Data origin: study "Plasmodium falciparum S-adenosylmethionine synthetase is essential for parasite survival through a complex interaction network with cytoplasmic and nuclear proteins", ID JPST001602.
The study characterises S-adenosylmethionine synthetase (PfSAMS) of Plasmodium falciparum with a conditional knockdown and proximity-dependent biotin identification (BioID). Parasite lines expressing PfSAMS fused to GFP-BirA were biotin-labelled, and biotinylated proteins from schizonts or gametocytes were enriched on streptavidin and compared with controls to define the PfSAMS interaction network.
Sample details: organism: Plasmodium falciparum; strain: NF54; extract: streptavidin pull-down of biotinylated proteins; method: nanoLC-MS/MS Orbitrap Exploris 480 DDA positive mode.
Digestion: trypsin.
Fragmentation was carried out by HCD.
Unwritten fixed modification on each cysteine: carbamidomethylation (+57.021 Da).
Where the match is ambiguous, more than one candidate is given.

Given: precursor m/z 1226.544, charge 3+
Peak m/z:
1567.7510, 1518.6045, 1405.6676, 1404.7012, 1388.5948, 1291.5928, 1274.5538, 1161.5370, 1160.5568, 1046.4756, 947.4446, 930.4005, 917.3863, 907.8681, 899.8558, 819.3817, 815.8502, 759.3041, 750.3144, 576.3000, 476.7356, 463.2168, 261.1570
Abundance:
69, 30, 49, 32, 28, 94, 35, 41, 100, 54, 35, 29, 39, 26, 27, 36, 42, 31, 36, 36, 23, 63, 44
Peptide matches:
#1 DYLSEAHTENNNELDSMFYIMNVQNELSDNK (prob. 0.90)
Modified residues: none
Elemental formula: C155H233N41O59S2
Bond coverage: 14 of 30
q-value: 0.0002
Measured neutral mass: 3676.610 Da
Order not fixed by the main ion series: D1-T8, E9-N11, D15-F18, N22-V23, N25-E26, S28-D29, N30-K31
Assigned peaks: 261.1570 y2 +NK, 463.2168 y4 +SD, 576.3000 y5 +L, 819.3817 y7 +NE, 947.4446 y8 +Q, 1160.5568 y10 +NV, 1291.5928 y11 +M, 1404.7012 y12 +I, 1567.7510 y13 +Y, 917.3863 b8, 1274.5538 b11 +ENN, 1388.5948 b12 +N, 759.3041 b13²⁺ +E, 815.8502 b14²⁺ +L, 930.4005 y8-NH3, 750.3144 b13-H2O²⁺, 907.8681 b16-H2O²⁺